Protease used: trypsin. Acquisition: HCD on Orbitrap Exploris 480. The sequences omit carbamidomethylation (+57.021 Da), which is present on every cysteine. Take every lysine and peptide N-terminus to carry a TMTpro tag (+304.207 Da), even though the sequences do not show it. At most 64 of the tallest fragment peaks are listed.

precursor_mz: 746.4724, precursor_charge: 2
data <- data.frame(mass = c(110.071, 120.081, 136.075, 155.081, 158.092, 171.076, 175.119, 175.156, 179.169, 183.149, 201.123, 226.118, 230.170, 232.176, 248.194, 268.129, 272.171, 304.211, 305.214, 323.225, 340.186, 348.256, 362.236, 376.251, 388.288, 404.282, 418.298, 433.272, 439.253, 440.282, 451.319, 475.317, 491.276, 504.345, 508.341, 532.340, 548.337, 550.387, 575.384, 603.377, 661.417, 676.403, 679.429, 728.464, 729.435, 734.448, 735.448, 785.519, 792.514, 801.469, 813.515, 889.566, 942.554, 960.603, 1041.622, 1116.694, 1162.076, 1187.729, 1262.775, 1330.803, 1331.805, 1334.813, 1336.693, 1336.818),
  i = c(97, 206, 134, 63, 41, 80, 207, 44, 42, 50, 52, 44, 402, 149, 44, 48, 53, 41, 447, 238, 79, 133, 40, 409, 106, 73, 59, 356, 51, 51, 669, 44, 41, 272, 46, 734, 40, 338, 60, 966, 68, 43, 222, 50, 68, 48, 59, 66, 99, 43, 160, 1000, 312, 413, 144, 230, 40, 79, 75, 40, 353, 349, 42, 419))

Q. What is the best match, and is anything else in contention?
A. AGVAPLQ[+0.9840]VK
Match probability: 0.99

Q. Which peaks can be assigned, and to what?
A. 451.319 y1, 550.387 y2, 679.429 y3, 792.514 y4, 889.566 y5, 960.603 y6, 1116.694 y8, 376.251 b1, 433.272 b2, 532.340 b3, 603.377 b4, 813.515 b6, 942.554 b7, 1041.622 b8, 661.417 y3-H2O, 348.256 a1, 504.345 a3, 575.384 a4, 785.519 a6, 340.186 internal-PLQ[+0.9840], 439.253 internal-PLQ[+0.9840]V, 305.214 cleaved tag

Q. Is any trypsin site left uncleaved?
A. None were missed.

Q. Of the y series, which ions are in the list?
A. y1, y2, y3, y4, y5, y6 and y8.

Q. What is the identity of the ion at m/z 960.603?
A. Peak at m/z 960.603, assigned y6: the last 6 residues (APLQVK), charge 1+.

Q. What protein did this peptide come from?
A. Filamin-A (FLNA, P21333), residues 1478 to 1486.